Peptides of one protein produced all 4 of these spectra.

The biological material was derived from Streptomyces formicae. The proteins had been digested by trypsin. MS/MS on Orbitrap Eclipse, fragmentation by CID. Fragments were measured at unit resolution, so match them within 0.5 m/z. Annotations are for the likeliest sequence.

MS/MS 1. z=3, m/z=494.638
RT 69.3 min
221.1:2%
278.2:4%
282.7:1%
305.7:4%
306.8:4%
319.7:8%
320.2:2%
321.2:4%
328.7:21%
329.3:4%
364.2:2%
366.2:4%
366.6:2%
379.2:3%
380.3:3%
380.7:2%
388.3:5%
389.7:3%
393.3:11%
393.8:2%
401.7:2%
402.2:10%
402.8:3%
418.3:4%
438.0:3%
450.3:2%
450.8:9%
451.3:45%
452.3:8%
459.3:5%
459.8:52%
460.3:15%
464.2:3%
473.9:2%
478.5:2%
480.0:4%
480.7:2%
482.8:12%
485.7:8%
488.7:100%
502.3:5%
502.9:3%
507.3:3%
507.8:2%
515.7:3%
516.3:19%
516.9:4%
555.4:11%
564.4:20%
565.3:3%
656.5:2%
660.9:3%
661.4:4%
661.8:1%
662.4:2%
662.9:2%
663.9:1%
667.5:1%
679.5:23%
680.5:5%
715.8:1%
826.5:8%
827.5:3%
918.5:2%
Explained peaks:
451.3,y1
564.4,y2
679.5,y3
826.5,y4
464.2,y5++
418.3,b1
555.4,b2
278.2,b2++
328.7,b3++
402.2,b4++
918.5,b5
459.8,b5++
516.3,b6++
661.4,y3-H2O
393.3,b4-H2O++
450.8,b5-H2O++
488.7,precursor-H2O+++
452.3,y1 isotope
565.3,y2 isotope
680.5,y3 isotope
827.5,y4 isotope
Proposed peptides:
* (+304.21)-IHTFDIK(+304.21) - very strong

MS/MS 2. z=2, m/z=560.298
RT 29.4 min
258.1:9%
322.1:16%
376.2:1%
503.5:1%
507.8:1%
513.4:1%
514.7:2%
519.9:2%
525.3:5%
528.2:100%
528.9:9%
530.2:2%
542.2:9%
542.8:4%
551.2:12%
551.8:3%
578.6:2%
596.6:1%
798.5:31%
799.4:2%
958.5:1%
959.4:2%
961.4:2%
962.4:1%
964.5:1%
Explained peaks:
322.1,y2
798.5,b5
542.2,a3
551.2,precursor-H2O++
799.4,b5 isotope
Proposed peptides:
* (+304.21)-AHGIDM(+15.99)R - strong

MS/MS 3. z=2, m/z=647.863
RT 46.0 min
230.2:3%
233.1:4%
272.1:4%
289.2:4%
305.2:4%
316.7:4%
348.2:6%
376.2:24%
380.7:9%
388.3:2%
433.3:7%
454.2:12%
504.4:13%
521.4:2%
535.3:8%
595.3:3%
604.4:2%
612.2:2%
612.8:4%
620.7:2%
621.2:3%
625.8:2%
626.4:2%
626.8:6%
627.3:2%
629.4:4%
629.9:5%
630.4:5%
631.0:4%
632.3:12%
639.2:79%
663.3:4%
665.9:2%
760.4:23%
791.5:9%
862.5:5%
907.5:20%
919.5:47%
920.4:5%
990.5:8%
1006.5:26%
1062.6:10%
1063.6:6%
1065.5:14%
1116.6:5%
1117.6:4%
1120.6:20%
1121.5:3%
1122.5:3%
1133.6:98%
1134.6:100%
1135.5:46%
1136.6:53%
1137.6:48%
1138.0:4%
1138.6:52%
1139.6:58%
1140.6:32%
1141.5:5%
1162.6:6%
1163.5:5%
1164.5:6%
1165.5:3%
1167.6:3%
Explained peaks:
289.2,y2
388.3,y3
535.3,y4
663.3,y5
791.5,y6
862.5,y7
919.5,y8
376.2,b1
433.3,b2
504.4,b3
632.3,b4
760.4,b5
907.5,b6
1006.5,b7
1120.6,b8
272.1,y2-NH3
348.2,a1
639.2,precursor-H2O++
920.4,y8 isotope
1121.5,b8 isotope
Proposed peptides:
* (+304.21)-AGAQQFVNR - very strong

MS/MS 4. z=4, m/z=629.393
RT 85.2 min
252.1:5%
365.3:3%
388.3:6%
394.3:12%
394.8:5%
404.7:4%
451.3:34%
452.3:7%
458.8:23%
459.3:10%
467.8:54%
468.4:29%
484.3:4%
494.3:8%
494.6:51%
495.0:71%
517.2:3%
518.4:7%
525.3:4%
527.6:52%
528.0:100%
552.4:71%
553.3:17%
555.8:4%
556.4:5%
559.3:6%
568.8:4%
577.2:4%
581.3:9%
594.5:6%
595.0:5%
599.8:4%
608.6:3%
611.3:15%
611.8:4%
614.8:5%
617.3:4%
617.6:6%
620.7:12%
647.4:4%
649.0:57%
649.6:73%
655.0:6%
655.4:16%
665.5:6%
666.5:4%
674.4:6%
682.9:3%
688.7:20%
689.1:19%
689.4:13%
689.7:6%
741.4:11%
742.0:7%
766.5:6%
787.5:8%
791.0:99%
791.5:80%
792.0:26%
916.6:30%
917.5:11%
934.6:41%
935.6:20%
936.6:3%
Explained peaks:
451.3,y1
552.4,y2
665.5,y3
766.5,y4
528.0,y9+++
674.4,b4
787.5,b5
394.3,b5++
525.3,b7++
741.4,b8++
459.3,b2-NH3
467.8,y6++ or b6++
791.0,y9++ or b9++
934.6,y6 or b6
452.3,y1 isotope
553.3,y2 isotope
Proposed peptides:
* (+304.21)-NGVVLFDK(+304.21)VPATLTK(+304.21) - very strong

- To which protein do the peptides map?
  Htaa domain-containing protein (KY5_2268c, A0A291Q6Z4).

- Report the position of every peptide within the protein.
  IHTFDIK (115-121), AHGIDMR (331-337), NGVVLFDKVPATLTK (382-396), AGAQQFVNR (397-405).

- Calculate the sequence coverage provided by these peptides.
  The coverage comes to 38 of 508 residues, or 7%.